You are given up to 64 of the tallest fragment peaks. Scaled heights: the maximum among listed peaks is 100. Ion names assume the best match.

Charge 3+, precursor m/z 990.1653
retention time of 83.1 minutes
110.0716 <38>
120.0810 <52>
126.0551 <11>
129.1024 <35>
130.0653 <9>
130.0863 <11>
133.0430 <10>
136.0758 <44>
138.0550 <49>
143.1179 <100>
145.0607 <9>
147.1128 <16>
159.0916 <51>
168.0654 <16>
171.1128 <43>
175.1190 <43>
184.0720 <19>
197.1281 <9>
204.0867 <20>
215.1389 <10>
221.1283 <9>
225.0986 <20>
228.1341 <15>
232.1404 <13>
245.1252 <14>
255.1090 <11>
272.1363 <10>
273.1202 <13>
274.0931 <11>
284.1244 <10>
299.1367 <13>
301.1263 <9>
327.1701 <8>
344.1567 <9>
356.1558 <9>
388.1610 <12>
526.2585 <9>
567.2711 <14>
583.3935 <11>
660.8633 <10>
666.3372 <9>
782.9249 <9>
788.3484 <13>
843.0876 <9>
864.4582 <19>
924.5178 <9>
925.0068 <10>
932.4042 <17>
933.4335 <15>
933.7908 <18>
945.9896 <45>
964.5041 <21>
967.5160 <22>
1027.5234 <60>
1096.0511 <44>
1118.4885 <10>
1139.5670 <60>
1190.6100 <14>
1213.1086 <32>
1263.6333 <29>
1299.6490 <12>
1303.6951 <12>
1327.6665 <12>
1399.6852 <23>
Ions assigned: 175.1190 = y1 +R, 567.2711 = y4 +FMN, 666.3372 = y5 +V, 964.5041 = y8 +GQI, 660.8633 = y11^2 +LSR, 782.9249 = y13^2 +MI, 864.4582 = y14^2 +Y, 945.9896 = y15^2 +Y, 1027.5234 = y16^2 +Y, 1096.0511 = y17^2 +H, 1139.5670 = y18^2 +S, 1213.1086 = y19^2 +F, 1263.6333 = y20^2 +T, 1327.6665 = y22^2 +GA, 1399.6852 = y24^2 +GS, 171.1128 = b2 +AV, 228.1341 = b3 +G, 272.1363 = y2-17, 1190.6100 = y10-17, 1303.6951 = y11-17, 526.2585 = b7-18, 143.1179 = a2, 145.0607 = internal-GS, 225.0986 = internal-SH, 273.1202 = internal-GSGA, 388.1610 = internal-SHY, 110.0716 = immonium H, 120.0810 = immonium F, 136.0758 = immonium Y
Rank 1: AVGSGATFSHYYYMILSRGQIVFMNR
ID confidence: fairly confident, 90%
Modified residues: none; Matched intensity: 61%; Neutral mass: 2967.474 Da; Order taken from the database: A1-V2, G5-A6, M14-I15, L16-R18, G19-I21, F23-N25

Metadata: The sample comes from Homo sapiens. The sample: material: peripheral blood mononuclear cell culture supernatant; treatment: untreated control; extract: secreted proteins; method: Q Exactive shotgun proteomics. The protein sample was treated with trypsin for digestion. Ion dissociation was performed by HCD.